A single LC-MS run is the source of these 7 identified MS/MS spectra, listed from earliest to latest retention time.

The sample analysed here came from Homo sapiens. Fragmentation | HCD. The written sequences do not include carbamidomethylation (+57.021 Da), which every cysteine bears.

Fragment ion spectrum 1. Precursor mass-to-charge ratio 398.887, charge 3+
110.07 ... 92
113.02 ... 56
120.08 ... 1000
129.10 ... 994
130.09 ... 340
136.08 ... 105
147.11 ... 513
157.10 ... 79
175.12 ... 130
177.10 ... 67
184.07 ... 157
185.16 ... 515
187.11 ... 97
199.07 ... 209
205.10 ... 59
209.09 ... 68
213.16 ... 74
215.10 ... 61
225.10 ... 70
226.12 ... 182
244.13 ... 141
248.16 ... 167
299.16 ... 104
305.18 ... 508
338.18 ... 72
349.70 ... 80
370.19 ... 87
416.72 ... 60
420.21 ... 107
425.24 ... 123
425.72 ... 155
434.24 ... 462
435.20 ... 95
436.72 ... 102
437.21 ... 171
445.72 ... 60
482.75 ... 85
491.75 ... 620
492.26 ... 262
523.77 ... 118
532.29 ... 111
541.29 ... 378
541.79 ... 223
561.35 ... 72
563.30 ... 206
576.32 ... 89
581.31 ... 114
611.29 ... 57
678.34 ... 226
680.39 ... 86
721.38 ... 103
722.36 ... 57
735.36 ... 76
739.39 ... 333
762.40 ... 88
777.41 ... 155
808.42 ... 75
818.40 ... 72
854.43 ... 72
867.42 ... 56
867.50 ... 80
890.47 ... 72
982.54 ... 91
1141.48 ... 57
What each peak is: 129.10 y1-H2O, 130.09 y1-NH3, 136.08 immonium Y, 147.11 y1, 185.16 a2, 213.16 b2, 248.16 y2, 305.18 y3, 370.19 y6++, 420.21 y4, 425.24 y7-H2O++, 425.72 y7-NH3++, 434.24 y7++, 435.20 YRD internal, 482.75 y8-H2O++, 491.75 y8++, 532.29 y9-H2O++, 541.29 y9++, 576.32 y5, 890.47 b7
Proposed peptides:
  IVDKYRDGTK - high
PTMs: none; Theoretical neutral mass: 1193.6404 Da; Protein match: 2',3'-cyclic-nucleotide 3'-phosphodiesterase (CNP, P09543); Residues the ladder does not order: none

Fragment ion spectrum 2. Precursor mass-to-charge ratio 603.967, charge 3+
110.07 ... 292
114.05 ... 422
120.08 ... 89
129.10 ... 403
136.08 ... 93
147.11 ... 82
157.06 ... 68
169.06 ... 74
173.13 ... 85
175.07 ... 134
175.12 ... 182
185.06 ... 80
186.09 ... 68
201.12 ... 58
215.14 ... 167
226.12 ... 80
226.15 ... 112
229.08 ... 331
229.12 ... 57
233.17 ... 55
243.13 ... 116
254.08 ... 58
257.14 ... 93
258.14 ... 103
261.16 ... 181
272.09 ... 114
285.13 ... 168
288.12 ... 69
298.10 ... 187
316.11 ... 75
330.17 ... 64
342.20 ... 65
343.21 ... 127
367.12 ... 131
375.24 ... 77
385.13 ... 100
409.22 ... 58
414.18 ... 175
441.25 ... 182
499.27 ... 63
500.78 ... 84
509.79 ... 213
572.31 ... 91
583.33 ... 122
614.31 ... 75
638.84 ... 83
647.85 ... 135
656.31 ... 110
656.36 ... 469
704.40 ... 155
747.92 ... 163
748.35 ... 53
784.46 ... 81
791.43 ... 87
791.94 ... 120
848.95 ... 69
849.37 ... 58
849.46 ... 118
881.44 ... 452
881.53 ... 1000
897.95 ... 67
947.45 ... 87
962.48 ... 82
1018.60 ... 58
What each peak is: 110.07 immonium H, 120.08 immonium F, 175.12 y1, 441.25 y7++, 509.79 y8++, 583.33 y9++
Proposed peptides:
  (+43.01)-ANSSIEFHPKPQQQR - fairly high
PTMs: carbamylation on the N-terminus; Theoretical neutral mass: 1808.8918 Da; Protein match: Plasma membrane calcium-transporting ATPase 3 (ATP2B3, Q16720); Residues the ladder does not order: A1-E6, P9-Q14

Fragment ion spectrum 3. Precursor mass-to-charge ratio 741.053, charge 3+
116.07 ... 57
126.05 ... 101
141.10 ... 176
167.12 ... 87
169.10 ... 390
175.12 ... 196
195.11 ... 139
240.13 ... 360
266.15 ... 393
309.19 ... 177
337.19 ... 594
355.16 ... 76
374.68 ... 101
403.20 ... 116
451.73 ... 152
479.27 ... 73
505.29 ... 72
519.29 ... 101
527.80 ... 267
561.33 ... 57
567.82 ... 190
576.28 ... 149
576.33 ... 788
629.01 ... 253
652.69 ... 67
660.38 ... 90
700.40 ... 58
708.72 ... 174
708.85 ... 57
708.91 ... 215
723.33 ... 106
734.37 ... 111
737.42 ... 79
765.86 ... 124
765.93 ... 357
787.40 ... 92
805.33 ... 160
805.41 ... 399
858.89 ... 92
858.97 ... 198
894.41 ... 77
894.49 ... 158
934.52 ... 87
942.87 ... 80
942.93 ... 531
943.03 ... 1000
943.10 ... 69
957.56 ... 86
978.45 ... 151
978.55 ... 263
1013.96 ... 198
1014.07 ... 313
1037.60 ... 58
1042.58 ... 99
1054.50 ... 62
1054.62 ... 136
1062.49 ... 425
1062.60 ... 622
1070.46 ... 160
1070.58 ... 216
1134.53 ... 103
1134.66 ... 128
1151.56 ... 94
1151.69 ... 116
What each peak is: 167.12 a2, 175.12 y1, 195.11 b2, 240.13 PAA internal, 266.15 b3, 309.19 a4, 337.19 b4, 355.16 PAGE internal, 479.27 y8++, 505.29 b6, 519.29 y9-NH3++, 527.80 y9++, 567.82 y10-NH3++, 576.33 y10++, 660.38 y12++
Proposed peptides:
  PPAAPAGEGGPPAPPPNLTSNRR - fairly high
PTMs: none; Theoretical neutral mass: 2220.1400 Da; Protein match: Vesicle-associated membrane protein 2 (VAMP2, P63027); Residues the ladder does not order: P5-A6, G7-P11, P12-A13, P16-R22

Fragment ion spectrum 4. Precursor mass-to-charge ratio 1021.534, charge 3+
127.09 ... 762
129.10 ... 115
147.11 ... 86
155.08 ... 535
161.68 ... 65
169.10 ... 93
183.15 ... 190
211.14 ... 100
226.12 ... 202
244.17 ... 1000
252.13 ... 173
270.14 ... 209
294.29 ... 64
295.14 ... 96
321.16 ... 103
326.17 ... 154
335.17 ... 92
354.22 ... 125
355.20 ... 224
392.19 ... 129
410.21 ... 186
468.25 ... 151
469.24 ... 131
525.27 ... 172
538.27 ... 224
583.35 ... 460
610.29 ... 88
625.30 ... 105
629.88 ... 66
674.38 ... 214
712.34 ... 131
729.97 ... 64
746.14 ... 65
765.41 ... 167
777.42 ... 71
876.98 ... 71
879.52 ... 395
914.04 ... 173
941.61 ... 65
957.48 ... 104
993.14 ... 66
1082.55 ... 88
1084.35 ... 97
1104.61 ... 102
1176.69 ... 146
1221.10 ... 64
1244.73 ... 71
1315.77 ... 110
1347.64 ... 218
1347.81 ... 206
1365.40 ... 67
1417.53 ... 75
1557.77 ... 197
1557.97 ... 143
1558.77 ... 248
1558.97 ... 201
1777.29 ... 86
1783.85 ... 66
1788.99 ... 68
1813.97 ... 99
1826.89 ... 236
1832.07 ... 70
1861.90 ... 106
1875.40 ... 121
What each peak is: 127.09 a2, 129.10 y1-H2O, 147.11 y1, 155.08 b2, 169.10 PA internal, 183.15 PI-CO internal, 211.14 PI internal, 226.12 QP internal, 244.17 y2, 252.13 b3, 270.14 PAT internal, 321.16 b4-H2O, 326.17 PID internal, 354.22 PQK internal, 355.20 y3-H2O, 392.19 b5-H2O, 410.21 b5, 468.25 QPLE internal, 469.24 PQKD internal, 538.27 b6, 583.35 y5, 625.30 b7, 765.41 y7-NH3, 1104.61 y10-H2O
Proposed peptides:
  GPPSAQSSPIDAQPATPLPQKDPAQPLEPK - fairly high
PTMs: none; Theoretical neutral mass: 3061.5720 Da; Protein match: Synaptojanin-1 (SYNJ1, O43426); Residues the ladder does not order: G1-P2, S4-A5, S8-Q25, P26-E28

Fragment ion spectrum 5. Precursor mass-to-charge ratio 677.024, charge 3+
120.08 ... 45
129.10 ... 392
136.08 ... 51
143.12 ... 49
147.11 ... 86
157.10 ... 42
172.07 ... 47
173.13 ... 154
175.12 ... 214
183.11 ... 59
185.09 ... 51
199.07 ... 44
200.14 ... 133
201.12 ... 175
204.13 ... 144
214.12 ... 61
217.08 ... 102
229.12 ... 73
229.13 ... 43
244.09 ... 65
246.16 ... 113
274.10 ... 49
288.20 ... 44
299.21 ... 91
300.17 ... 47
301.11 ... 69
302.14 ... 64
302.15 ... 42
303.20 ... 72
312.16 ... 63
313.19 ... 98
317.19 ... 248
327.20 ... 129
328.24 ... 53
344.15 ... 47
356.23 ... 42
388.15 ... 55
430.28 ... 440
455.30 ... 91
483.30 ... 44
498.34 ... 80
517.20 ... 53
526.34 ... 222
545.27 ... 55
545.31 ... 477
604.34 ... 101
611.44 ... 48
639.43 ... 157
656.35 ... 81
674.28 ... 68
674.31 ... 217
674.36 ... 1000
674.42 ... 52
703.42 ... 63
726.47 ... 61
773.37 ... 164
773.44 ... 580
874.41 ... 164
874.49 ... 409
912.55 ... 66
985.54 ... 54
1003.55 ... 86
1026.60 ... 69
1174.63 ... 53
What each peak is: 120.08 b3-H2O++, 175.12 y1, 183.11 b2-NH3, 200.14 b2, 214.12 GVG internal, 229.13 y2-NH3, 246.16 y2, 274.10 SEG internal, 300.17 y3-NH3, 301.11 EGN internal, 317.19 y3, 327.20 GVGI internal, 328.24 a4, 344.15 VED internal, 356.23 b4, 388.15 SEGN internal, 430.28 y4
Proposed peptides:
  AKGVGIISEGNETVEDIAAR - fairly high
PTMs: none; Theoretical neutral mass: 2028.0487 Da; Residues the ladder does not order: A1-K2, G3-V4, G5-D16

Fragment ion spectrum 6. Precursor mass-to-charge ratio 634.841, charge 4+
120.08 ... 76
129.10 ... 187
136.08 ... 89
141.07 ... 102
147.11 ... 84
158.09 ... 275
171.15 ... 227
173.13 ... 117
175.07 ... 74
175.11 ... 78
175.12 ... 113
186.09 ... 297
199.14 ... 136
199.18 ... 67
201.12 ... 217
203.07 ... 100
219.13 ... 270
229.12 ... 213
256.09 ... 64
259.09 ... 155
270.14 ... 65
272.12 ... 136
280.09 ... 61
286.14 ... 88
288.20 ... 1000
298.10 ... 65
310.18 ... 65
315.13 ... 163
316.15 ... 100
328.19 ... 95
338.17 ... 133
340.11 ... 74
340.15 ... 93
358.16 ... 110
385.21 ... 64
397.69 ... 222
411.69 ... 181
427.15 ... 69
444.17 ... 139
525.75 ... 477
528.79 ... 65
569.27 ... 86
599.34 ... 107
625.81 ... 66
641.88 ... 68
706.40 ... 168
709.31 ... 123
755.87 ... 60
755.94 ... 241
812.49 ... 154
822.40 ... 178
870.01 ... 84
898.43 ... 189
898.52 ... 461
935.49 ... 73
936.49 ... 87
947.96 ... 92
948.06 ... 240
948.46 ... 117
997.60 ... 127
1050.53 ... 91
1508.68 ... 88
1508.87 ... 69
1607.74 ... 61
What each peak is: 158.09 a2, 175.12 y1, 186.09 b2, 272.12 VGD internal, 286.14 GDL internal, 288.20 y2, 298.10 b3-NH3, 310.18 EVV-H2O internal, 315.13 b3, 328.19 EVV internal, 340.15 EEV-H2O internal, 358.16 EEV internal, 385.21 VGDL internal, 427.15 b4-NH3, 444.17 b4
Proposed peptides:
  NAEEVVVGDLVEVKGGDRVPADLR - fairly high
PTMs: none; Theoretical neutral mass: 2535.3293 Da; Protein match: Sodium/potassium-transporting ATPase subunit alpha-2 (ATP1A2, P50993); Residues the ladder does not order: N1-A2, V5-D22

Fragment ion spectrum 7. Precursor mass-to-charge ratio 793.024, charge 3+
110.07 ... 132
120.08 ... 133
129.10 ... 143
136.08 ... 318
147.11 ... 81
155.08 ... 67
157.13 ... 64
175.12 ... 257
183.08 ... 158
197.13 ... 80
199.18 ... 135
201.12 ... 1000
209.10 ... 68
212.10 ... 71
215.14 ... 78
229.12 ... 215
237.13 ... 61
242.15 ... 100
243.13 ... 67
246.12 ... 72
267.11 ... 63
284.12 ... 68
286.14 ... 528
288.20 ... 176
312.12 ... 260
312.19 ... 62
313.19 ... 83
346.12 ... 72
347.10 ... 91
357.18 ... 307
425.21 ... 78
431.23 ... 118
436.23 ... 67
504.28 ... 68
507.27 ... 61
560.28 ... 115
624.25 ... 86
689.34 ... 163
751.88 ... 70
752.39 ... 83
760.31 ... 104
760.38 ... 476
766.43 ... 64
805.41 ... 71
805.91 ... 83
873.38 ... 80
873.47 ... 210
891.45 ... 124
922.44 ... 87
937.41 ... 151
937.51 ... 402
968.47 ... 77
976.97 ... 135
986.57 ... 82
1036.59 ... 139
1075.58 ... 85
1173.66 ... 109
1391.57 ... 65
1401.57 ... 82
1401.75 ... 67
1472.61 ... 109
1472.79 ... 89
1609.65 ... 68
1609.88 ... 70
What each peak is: 110.07 immonium H, 136.08 immonium Y, 155.08 a2, 175.12 y1, 183.08 b2, 284.12 a3, 286.14 LGD internal, 288.20 y2, 312.12 b3, 425.21 b4, 504.28 y4, 760.31 b7, 937.41 b17++
Proposed peptides:
  (-17.03)-QAELGDYDAEEHVGNYVSELR - fairly high
PTMs: cyclisation to pyroglutamate on the N-terminus; Theoretical neutral mass: 2376.0506 Da; Protein match: Band 4.1-like protein 1 (EPB41L1, Q9H4G0); Residues the ladder does not order: Q1-A2, G5-Y7, D8-V17, S18-E19